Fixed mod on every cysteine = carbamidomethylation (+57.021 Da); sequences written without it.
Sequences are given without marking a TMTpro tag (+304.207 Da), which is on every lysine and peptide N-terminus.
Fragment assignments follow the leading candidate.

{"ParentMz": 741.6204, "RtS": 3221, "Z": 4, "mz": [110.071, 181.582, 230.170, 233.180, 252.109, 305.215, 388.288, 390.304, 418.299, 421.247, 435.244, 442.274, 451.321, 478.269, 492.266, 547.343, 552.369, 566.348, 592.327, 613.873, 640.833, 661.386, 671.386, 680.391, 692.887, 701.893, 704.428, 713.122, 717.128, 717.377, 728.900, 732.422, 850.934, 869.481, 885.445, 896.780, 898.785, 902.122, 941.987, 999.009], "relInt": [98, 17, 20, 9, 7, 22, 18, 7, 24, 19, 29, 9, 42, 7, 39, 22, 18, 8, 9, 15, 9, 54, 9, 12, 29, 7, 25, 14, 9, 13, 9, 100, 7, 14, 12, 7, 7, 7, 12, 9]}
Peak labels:
  451.321 y1 +K
  566.348 y2 +D
  680.391 y3 +N
  613.873 y5++ +NK
  671.386 y6++ +D
  728.900 y7++ +D
  850.934 y9++ +DE
  418.299 b1 +I
  547.343 b2 +E
  661.386 b3 +N
  732.422 b4 +A
  869.481 b5 +H
  435.244 b5++
  492.266 b6++ +N
  885.445 y10-H3PO4++
  941.987 y11-H3PO4++
  999.009 y12-H3PO4++
  640.833 b9-H3PO4++
  390.304 a1
  704.428 a4
  717.128 p-H3PO4++++
  252.109 internal-HN
  110.071 Imm-H
  305.215 tag ion
  717.377 p-H3PO4++++ iso1
First choice: IENAHNLS[Phospho]DEDDNKNDK
Confidence: 99%
Mods: phosphorylation on S8 | Formula: C102[13C]21H199N28[15N]6O47P | Theoretical neutral mass: 2962.4491 Da | Mass error: +1.1 ppm | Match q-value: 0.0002 | From protein: Uncharacterized protein (PF3D7_0521000, Q8I3Q2) | Position in protein: 197-213 | Organism: Plasmodium falciparum | Measured neutral mass: 2962.452 Da | Stretches of unproven order: L7-S8, D9-E10, N13-K14

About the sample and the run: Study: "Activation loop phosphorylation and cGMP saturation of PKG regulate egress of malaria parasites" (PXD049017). The sample material stems from Plasmodium falciparum 3D7. The sample: strain: 3D7; material: schizonts; treatment: compound 2 for 2 h then washout for 15 min; extract: phosphopeptides (SMOAC TiO2 and Fe-NTA), high pH reversed-phase fraction; tmt mix: PKG-GFP control, pkg T695A and pkg T695E lines (rapamycin treated), 3 biological x 2 technical replicates; fraction: 4. Proteins were cut into peptides with trypsin. Setup: Orbitrap Eclipse, HCD.